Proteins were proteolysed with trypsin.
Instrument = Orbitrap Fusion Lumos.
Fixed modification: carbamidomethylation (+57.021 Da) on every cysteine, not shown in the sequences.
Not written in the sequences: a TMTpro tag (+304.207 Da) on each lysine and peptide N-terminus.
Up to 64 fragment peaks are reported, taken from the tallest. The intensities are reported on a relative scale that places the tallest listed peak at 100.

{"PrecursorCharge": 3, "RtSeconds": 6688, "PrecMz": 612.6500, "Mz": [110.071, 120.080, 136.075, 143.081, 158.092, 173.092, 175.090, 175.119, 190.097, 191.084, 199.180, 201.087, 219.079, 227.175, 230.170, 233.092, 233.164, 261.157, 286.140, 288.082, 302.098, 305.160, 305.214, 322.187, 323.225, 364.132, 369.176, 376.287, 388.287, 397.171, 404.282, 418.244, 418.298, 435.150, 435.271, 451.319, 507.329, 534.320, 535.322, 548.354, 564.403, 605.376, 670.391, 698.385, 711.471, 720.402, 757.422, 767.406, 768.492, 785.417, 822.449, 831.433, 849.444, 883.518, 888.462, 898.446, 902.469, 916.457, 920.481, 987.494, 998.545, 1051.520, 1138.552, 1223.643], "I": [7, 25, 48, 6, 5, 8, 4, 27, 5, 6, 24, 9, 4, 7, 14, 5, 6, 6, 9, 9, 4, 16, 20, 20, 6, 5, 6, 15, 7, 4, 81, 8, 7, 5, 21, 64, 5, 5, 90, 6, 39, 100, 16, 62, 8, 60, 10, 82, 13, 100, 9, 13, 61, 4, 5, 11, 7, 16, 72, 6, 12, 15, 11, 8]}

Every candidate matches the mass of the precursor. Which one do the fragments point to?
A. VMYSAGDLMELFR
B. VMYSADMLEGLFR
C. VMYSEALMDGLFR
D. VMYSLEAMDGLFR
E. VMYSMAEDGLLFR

Candidate E.

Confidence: 0.99
Peak annotations: 785.417 b(4); 605.376 y(5); 535.322 b(2); 767.406 b(4)-H2O; 404.282 b(1); 920.481 y(8); 698.385 b(3); 849.444 y(7); 720.402 y(6); 136.075 immonium Y; 175.119 y(1); 120.080 immonium F; 199.180 internal LL-CO; 435.271 y(3); 322.187 y(2); 305.214 intact tag; 916.457 b(5); 670.391 a(3); 305.160 y(2)-NH3; 1051.520 y(9); 376.287 a(1); 831.433 y(7)-H2O; 1138.552 y(10); 898.446 b(5)-H2O; 757.422 a(4); 201.087 internal AE; 286.140 internal DGL; 418.244 y(3)-NH3; 173.092 internal AE-CO; 227.175 internal LL; 902.469 y(8)-H2O; 191.084 internal SM-CO; 233.164 internal LF-CO; 548.354 y(4); 987.494 b(6); 261.157 internal LF; 888.462 a(5); 158.092 y(1)-NH3; 507.329 a(2); 302.098 internal EDG; 219.079 internal SM